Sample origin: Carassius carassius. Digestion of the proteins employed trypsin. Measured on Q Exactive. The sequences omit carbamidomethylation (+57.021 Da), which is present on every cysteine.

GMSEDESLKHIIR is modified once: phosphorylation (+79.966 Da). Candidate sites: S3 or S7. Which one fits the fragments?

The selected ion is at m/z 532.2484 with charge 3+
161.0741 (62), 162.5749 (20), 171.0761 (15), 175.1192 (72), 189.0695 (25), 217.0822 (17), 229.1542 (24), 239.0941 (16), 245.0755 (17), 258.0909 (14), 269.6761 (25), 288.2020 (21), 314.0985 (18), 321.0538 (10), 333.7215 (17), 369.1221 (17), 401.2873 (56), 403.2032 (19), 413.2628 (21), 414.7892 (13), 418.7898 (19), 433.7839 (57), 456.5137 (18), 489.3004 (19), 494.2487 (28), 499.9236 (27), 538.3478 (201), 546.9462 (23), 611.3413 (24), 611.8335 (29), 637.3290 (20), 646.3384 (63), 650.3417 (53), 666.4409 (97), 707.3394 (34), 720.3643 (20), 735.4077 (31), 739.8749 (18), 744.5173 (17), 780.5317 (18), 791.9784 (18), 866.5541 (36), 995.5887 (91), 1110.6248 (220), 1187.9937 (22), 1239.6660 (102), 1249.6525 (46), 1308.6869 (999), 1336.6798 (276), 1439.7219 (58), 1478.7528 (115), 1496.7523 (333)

The evidence from y8 at 995.5887, y9 at 1110.6248 and y10 at 1239.6660 fits S3 and not S7. Answer: S3 (GMS(ph)EDESLKHIIR).

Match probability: 99%
Identified fragments:
161.0741 → a2
175.1192 → y1
189.0695 → b2
217.0822 → int ES
245.0755 → int ED
258.0909 → b3-98
269.6761 → y4^2
288.2020 → y2
333.7215 → y5^2
401.2873 → y3
433.7839 → y7^2
489.3004 → y8-18^2
538.3478 → y4
611.3413 → y10-18^2
666.4409 → y5
720.3643 → y12-98^2
866.5541 → y7
995.5887 → y8
1110.6248 → y9
1239.6660 → y10
1308.6869 → y11-98
1439.7219 → y12-98